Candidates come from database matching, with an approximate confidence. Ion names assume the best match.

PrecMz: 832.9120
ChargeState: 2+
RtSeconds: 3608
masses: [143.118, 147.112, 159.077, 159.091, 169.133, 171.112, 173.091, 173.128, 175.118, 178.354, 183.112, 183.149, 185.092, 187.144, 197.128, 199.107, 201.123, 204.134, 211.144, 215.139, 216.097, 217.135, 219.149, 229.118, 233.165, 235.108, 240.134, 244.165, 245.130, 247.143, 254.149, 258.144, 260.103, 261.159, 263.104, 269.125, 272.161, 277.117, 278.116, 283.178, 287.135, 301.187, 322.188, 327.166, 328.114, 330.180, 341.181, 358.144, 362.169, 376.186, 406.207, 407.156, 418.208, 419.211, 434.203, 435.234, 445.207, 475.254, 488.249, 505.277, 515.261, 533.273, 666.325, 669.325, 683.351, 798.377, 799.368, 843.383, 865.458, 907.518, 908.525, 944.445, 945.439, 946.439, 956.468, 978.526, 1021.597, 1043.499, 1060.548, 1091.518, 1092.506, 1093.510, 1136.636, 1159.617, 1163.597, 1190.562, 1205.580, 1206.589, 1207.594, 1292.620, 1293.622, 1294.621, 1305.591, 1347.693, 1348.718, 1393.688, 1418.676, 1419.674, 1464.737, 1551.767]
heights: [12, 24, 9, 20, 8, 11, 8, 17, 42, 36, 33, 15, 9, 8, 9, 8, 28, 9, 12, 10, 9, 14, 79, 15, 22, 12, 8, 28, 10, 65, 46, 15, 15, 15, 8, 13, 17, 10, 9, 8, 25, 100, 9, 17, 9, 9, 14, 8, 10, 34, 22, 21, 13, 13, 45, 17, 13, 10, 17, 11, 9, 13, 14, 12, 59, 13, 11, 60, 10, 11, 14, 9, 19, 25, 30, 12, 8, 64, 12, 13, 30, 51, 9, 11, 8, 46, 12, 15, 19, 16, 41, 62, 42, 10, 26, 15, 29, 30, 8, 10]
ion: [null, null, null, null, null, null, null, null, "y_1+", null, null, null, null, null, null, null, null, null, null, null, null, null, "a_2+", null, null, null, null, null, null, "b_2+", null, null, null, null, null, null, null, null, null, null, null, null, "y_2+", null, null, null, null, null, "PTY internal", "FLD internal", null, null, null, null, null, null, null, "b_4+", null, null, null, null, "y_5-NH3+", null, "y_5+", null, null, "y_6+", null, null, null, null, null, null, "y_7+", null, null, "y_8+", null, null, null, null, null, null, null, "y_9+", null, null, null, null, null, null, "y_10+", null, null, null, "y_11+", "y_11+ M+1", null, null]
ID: VFLDFSLC(cam)PTYFR
ID confidence: very high
PTMs: carbamidomethylation on C8
Theoretical neutral mass: 1663.8069 Da
Precursor error: +1.6 ppm
Matched intensity: 30%
Bond coverage: 9 of 12
Stretches of unproven order: V1-F2, P9-Y11

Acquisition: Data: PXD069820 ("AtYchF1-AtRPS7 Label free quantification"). Organism: Arabidopsis thaliana. Experimental condition: material: whole seedlings; time: 11 days old. The protease here was trypsin. Note that the data were acquired on Orbitrap Fusion Lumos with HCD fragmentation.